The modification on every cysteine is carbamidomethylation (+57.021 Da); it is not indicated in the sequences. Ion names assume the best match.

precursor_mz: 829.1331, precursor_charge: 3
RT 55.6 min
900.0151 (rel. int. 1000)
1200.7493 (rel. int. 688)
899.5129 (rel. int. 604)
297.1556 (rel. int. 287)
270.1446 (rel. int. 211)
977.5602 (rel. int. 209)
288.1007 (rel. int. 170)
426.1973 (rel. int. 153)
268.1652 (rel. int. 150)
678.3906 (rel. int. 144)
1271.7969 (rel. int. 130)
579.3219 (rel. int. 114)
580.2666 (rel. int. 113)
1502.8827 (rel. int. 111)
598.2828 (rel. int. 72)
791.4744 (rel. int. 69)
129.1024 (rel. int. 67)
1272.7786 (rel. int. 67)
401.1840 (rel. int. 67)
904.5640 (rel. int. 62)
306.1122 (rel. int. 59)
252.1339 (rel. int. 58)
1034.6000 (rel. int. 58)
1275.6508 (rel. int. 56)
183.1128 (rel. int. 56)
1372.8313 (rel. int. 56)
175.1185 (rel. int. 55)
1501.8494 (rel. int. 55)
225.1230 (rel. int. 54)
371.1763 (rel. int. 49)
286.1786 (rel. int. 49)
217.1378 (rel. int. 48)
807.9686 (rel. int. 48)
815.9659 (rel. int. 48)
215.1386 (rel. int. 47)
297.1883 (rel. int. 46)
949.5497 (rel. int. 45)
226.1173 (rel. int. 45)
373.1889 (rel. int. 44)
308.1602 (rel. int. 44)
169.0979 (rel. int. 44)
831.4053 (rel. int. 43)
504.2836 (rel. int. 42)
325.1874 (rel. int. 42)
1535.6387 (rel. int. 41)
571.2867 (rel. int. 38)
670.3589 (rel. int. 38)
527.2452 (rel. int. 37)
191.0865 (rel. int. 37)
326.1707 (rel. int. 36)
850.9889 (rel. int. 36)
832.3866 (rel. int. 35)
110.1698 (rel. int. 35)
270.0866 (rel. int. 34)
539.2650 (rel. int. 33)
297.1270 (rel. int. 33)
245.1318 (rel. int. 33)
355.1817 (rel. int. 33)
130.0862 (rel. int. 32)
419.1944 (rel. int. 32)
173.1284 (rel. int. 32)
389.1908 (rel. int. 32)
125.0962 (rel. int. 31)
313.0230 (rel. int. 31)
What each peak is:
175.1185 y1
579.3219 y4
678.3906 y5
791.4744 y6
904.5640 y7
1200.7493 y10
1271.7969 y11
1372.8313 y12
1501.8494 y13
850.9889 y15^2+
899.5129 y16^2+
977.5602 y18^2+
419.1944 b4
183.1128 b2-H2O
270.1446 b3-H2O
401.1840 b4-H2O
571.2867 b6-H2O
670.3589 b7-H2O
173.1284 a2
169.0979 int(PA)
217.1378 int(ML-CO)
245.1318 int(ML)
268.1652 int(VPA)
288.1007 int(SSM-H2O)
297.1556 int(PAQ)
306.1122 int(SSM)
325.1874 int(GVPA)
426.1973 int(PAQE)
504.2836 int(VYLQ)
527.2452 int(PAQET)
598.2828 int(PAQETA)
900.0151 y16^2+ isotope
Sequence: LSSMLGVPAQETAPAKLIVYLQR, probability 0.99
Modifications: none
Molecular formula: C112H189N29O32S
Monoisotopic mass: 2484.3774 Da
Error: +0.0 ppm
Protein match: Thiamine-triphosphatase (THTPA, Q9BU02)
Precursor neutral mass: 2484.377 Da

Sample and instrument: Derived from Homo sapiens. Digest: trypsin. Acquired with HCD fragmentation.